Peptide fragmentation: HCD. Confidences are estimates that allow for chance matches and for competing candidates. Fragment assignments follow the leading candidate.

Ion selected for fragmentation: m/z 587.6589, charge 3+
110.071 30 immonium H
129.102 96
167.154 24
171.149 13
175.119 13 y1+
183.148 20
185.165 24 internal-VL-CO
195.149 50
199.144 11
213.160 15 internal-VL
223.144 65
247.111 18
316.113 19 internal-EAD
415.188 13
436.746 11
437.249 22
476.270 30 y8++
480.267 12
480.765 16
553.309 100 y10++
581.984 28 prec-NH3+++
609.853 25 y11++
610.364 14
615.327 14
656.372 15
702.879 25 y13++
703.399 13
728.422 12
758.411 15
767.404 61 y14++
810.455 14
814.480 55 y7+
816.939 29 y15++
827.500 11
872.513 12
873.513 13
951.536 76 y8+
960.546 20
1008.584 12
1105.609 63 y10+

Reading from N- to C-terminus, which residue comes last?
Residue: arginine (R).

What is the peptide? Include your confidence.
KVEADIPGHGQEVLIR - very strong

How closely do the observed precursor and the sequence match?
The theoretical m/z is 587.6600, which gives an error of -1.8 ppm.

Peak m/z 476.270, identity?
m/z 476.270 is assigned as y8++, that is, the last 8 residues (HGQEVLIR), charge 2+.

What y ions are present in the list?
y1, y7, y8, y10, y11, y13, y14 and y15.

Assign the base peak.
The signal at m/z 553.309 is annotated y10++: the last 10 residues (PGHGQEVLIR), charge 2+.